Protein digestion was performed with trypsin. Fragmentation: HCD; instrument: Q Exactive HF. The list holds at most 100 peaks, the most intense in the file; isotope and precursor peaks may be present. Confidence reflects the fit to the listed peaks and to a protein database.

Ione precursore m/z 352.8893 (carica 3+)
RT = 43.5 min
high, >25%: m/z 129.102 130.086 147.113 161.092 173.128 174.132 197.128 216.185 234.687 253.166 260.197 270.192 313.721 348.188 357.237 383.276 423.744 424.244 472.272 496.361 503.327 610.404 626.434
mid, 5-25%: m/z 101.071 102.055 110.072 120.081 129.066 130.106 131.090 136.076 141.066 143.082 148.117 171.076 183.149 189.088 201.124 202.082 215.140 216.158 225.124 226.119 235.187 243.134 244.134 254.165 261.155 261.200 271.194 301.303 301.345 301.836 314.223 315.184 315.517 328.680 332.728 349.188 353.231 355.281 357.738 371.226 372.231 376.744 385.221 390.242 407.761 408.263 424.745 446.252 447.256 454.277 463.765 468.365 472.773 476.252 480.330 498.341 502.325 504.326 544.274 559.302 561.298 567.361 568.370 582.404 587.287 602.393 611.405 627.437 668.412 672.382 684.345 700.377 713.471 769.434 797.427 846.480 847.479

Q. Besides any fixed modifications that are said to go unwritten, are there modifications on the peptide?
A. No, none.

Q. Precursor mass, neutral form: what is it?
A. Neutral mass: 1055.646 Da; formula: (m/z − 1.00728) × 3.

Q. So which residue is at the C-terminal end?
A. Residue: lysine (K).

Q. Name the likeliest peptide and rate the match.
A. LRILNVSNK - 0.99

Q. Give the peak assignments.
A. 129.102 = y1-H2O, 130.086 = y1-NH3, 130.106 = y1-H2O 13C, 131.090 = y1-NH3 13C, 147.113 = y1, 148.117 = y1 13C, 253.166 = b2-NH3, 261.155 = y2, 270.192 = b2, 271.194 = b2 13C, 348.188 = y3, 349.188 = y3 13C, 355.281 = a3, 383.276 = b3, 390.242 = b7-NH3 2+, 447.256 = y4, 468.365 = a4, 496.361 = b4, 544.274 = y5-NH3, 561.298 = y5, 582.404 = a5, 610.404 = b5, 611.405 = b5 13C

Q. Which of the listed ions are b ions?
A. b2, b3, b4 and b5.

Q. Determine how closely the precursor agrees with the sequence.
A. Since the calculated m/z is 352.8890, the error works out to +0.9 ppm.

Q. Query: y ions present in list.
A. y1, y2, y3, y4 and y5.

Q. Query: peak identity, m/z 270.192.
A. m/z 270.192 represents b2, namely the first 2 residues (LR), charge 1+.